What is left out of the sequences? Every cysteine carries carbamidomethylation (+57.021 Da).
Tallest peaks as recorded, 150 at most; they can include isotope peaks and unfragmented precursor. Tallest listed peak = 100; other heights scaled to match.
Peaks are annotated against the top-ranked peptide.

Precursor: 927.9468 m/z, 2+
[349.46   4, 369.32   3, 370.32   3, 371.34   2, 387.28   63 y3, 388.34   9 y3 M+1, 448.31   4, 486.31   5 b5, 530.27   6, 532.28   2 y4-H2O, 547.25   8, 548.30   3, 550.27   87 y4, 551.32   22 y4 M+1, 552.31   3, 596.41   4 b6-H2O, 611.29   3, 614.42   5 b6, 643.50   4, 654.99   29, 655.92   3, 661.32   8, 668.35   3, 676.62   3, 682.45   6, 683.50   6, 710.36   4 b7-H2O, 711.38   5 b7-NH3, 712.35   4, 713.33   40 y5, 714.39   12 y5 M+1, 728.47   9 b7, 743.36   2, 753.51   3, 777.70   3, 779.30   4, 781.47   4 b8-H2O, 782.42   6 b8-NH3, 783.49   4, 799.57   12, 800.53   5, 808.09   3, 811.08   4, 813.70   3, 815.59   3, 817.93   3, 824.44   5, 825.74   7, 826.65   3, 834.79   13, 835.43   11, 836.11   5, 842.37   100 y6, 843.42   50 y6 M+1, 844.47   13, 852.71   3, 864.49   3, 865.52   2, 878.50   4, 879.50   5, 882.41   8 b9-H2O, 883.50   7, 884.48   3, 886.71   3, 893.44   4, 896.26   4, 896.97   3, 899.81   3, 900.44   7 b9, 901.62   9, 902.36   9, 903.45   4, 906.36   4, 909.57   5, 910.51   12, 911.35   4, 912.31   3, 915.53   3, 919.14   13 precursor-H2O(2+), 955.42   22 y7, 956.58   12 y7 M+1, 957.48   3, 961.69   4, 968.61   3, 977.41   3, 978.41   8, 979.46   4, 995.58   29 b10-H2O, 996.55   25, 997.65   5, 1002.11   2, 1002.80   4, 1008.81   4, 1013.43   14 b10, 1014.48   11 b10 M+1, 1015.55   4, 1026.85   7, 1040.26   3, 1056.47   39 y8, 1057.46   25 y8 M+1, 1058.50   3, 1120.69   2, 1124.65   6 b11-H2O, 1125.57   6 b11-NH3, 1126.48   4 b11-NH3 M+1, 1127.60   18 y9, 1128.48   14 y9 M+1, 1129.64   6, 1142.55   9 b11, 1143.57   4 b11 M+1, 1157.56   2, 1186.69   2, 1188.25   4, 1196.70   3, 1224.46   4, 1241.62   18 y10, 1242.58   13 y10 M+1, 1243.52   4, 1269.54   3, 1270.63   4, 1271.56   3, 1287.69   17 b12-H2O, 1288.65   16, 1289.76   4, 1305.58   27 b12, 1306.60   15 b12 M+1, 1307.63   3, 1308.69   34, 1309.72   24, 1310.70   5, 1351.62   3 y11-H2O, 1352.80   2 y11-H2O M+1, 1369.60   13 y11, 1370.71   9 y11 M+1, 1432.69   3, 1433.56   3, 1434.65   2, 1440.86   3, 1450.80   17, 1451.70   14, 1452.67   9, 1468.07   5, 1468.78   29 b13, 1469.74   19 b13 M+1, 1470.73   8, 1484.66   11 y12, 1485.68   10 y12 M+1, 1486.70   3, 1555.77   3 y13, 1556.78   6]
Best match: VSLADQNATIEYYPDR
Certainty: 99%
Calculated monoisotopic mass: 1853.8796 Da
Precursor error: -0.3 ppm
Share of listed intensity explained: 59%
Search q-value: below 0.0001
Order not fixed by the main ion series: V1-L3, P14-R16

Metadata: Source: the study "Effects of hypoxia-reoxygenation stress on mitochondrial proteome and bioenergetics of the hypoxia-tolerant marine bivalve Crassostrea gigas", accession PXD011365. Organism: Magallana gigas. Sample conditions: material: gill mitochondria; extract: phosphoprotein-enriched mitochondrial proteins. Enzyme used for proteolysis: trypsin. The fragment scans are low resolution (about ±0.5 m/z).